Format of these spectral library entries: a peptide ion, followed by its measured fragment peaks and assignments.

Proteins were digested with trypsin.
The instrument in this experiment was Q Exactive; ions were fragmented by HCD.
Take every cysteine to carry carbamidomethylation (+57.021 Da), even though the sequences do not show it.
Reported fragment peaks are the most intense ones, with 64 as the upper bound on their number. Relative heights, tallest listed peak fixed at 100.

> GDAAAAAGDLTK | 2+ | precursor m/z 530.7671
74.061  2.6% [Imm-T]
75.041  3.8%
82.934  2.5%
84.081  2.7% [Imm-K-NH3]
86.097  10.9% [Imm-L/I]
96.773  14.3%
101.071  27.0%
115.087  12.4% [int(AA-CO)]
127.050  9.4%
129.065  14.6%
129.102  12.4% [y1-H2O]
130.086  3.0% [y1-NH3]
136.075  10.5%
141.066  2.9%
143.082  20.3% [int(AA)]
147.113  11.7% [y1]
159.077  2.7% [int(DA-CO)]
169.097  4.6%
173.055  18.3% [b2]
186.124  8.0%
187.071  2.6% [int(DA)]
198.087  3.1%
199.072  5.0%
202.082  17.4%
214.118  15.1% [int(AAA)]
215.138  2.6% [int(LT)]
216.097  13.4% [a3]
226.082  3.2% [b3-H2O]
237.123  16.3%
244.093  100.0% [b3]
248.160  19.8% [y2]
269.124  21.0%
270.107  25.2%
285.156  4.7% [int(AAAA)]
287.135  13.3% [a4]
297.118  14.3% [b4-H2O]
313.150  2.5%
315.129  45.0% [b4]
329.146  2.6% [int(DAAA)]
340.161  4.3%
341.144  16.1%
357.177  3.5% [int(AGDL)]
361.244  13.9% [y3]
368.155  10.0% [b5-H2O]
386.168  24.7% [b5]
412.184  4.9%
419.224  5.1%
428.212  2.7%
457.203  4.8% [b6]
458.220  2.8%
476.273  3.2% [y4]
499.250  3.9%
533.292  27.7% [y5]
556.282  9.6%
582.273  10.4%
604.329  44.6% [y6]
669.363  2.6%
675.367  90.5% [y7]
746.403  89.3% [y8]
817.435  27.5% [y9]
888.473  9.0% [y10]
899.421  12.4%
1062.477  5.0%
1074.841  2.5%
Certainty: near certain

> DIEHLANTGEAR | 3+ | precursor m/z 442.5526
101.071  12.6%
102.055  8.9% [Imm-E]
110.072  48.8% [Imm-H]
115.087  6.5%
129.102  12.5%
136.076  22.7%
141.066  8.5%
141.102  7.7%
143.118  7.3%
155.082  8.1%
156.101  6.5%
157.134  8.1%
158.092  7.3% [y1-NH3]
169.133  34.7%
175.119  32.3% [y1]
197.128  20.1%
201.123  100.0% [a2]
214.154  8.5%
216.098  6.2% [int(NT)]
221.103  7.8%
229.115  12.9% [b2]
246.156  47.7% [y2]
249.098  24.6% [int(EH-H2O)]
251.149  7.6% [int(HL)]
267.109  23.4% [int(EH)]
272.171  23.1%
292.104  16.3%
310.114  20.2%
312.154  7.3%
362.180  8.6% [int(IEH-H2O)]
375.197  16.1% [y3]
380.192  14.2% [int(IEH)]
400.206  8.5%
402.247  8.0%
432.220  46.0% [y4]
477.243  20.3%
495.217  16.1% [b4]
498.267  6.2%
517.300  9.1%
526.778  15.6%
531.753  7.8%
533.267  14.8% [y5]
540.263  6.2% [y10-H2O++]
576.313  9.4%
605.318  9.2%
608.302  10.8% [b5]
629.299  6.8% [y6-H2O]
642.319  19.9%
647.309  11.9% [y6]
662.324  13.8%
674.374  6.8%
679.340  11.0% [b6]
687.381  8.7%
700.334  10.8% [y7-H2O]
701.323  7.7% [y7-NH3]
718.344  8.9% [y7]
725.358  7.0%
782.377  9.0%
793.380  7.2% [b7]
799.404  19.8%
814.410  9.8% [y8-NH3]
831.435  7.2% [y8]
1052.548  13.1%
1151.606  6.6%
Certainty: near certain

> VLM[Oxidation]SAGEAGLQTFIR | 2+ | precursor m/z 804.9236
120.081  10.3% [Imm-F]
129.102  12.7%
136.076  12.5%
143.118  9.0% [int(GL-CO)]
169.097  7.2%
171.113  7.3% [int(GL)]
173.129  10.4%
175.119  29.9% [y1]
185.165  21.5% [a2]
199.180  7.5%
200.139  7.8%
213.160  23.3% [b2]
215.139  7.1%
228.134  10.3%
230.150  34.1%
235.074  19.0% [int(M[Oxidation]S)]
240.134  8.2%
242.150  14.8% [int(LQ)]
254.149  7.2%
257.160  7.3%
258.145  7.4%
261.126  9.2% [int(LM[Oxidation])]
272.159  8.8%
285.156  7.9%
288.202  9.7% [y2]
306.111  8.1% [int(M[Oxidation]SA)]
353.217  11.0%
359.170  7.4%
360.194  20.4% [b3]
420.220  7.3%
435.272  9.6% [y3]
500.256  11.6% [b5-H2O]
518.263  8.0% [b5]
536.320  16.6% [y4]
664.379  17.5% [y5]
698.847  9.9% [y13++]
725.015  7.9%
725.347  11.7%
725.686  7.3%
733.385  7.0%
734.344  20.5%
777.458  9.0% [y6]
788.438  7.6%
799.429  12.4%
819.430  12.0%
833.409  22.6%
834.487  48.7% [y7]
905.522  49.6% [y8]
928.479  7.4%
999.509  15.9%
1033.535  10.2%
1034.559  21.6% [y9]
1038.492  8.7%
1055.523  6.7% [b11-H2O]
1078.548  26.4%
1091.584  100.0% [y10]
1097.530  10.1%
1098.573  12.3%
1162.620  32.3% [y11]
1225.589  8.2%
1249.654  61.1% [y12]
1268.689  9.3%
1396.693  10.9% [y13]
1433.760  22.1%
Certainty: near certain

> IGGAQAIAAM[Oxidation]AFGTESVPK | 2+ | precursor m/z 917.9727
129.102  22.8% [y1-H2O]
136.076  14.4%
143.118  14.1% [a2]
147.113  9.7% [y1]
175.119  22.3%
185.129  10.6%
201.123  8.6%
204.134  12.7%
215.139  8.5%
227.102  9.7%
228.135  10.3% [b3]
242.150  11.0%
244.165  53.4% [y2]
276.166  12.4%
288.203  15.4%
299.170  9.5% [b4]
314.147  11.3% [int(GGAQ)]
370.210  14.1%
385.179  14.7%
390.166  23.7%
410.201  17.3% [b5-NH3]
427.231  10.8% [b5]
453.246  16.1%
469.278  11.4%
470.276  15.1% [a6]
481.238  13.4% [b6-NH3]
498.267  34.0% [b6]
537.231  12.1%
569.307  10.9%
611.356  17.0% [b7]
658.229  9.7%
685.341  8.4%
698.331  10.7%
717.379  13.7% [y7]
758.423  8.9%
864.459  15.3%
865.907  100.0%
866.422  70.8%
885.455  11.0%
887.439  9.0%
895.447  9.4%
900.463  16.5% [b10]
908.441  9.0%
908.931  11.0%
909.442  14.4%
935.479  15.1% [y9]
1018.514  9.2% [y10-CH4SO]
1029.495  14.9%
1030.501  16.4%
1073.594  12.7%
1082.518  13.5% [y10]
1089.553  12.2% [y11-CH4SO]
1115.576  9.4%
1144.622  8.8%
1153.555  26.1% [y11]
1160.594  20.2% [y12-CH4SO]
1169.620  9.2%
1187.459  8.8%
1224.592  51.6% [y12]
1296.655  14.7%
1297.656  25.7%
1337.677  20.7% [y13]
1408.718  13.2% [y14]
1444.709  8.7%
Certainty: near certain